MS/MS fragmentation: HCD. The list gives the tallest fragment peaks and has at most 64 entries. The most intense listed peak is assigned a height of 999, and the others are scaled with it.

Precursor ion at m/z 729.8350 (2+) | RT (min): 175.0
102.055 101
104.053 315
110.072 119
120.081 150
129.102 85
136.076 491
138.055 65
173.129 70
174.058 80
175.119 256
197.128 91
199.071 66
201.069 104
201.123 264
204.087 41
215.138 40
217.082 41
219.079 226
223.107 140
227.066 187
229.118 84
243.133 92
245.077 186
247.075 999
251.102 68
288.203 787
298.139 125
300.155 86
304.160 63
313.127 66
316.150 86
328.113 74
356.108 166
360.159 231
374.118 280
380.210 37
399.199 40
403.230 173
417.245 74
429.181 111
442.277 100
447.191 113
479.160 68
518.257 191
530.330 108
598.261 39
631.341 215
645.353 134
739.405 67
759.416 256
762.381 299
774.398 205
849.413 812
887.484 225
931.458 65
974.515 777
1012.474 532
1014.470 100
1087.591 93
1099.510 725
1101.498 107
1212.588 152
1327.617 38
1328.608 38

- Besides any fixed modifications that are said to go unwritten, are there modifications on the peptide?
  None to report.

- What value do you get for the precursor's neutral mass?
  Applying (m/z − 1.00728) × 2 yields 1457.655 Da.

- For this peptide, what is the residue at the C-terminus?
  That is arginine (R).

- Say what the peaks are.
  175.119 y1+ +R | 288.203 y2+ +L | 403.230 y3+ +D | 518.257 y4+ +D | 631.341 y5+ +L | 762.381 y6+ +M | 849.413 y7+ +S | 1012.474 y8+ +Y | 1099.510 y9+ +S | 1212.588 y10+ +L | 1327.617 y11+ +D | 247.075 b2+ +MD | 360.159 b3+ +L | 447.191 b4+ +S | 429.181 b4-H2O+ | 219.079 a2+ | 173.129 internal LS-CO | 201.123 internal LS | 223.107 internal SY-CO | 229.118 internal DL | 251.102 internal SY | 298.139 internal DLS-H2O | 316.150 internal DLS | 104.053 imm. M | 136.076 imm. Y

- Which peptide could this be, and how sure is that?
  MDLSYSMLDDLR [0.99]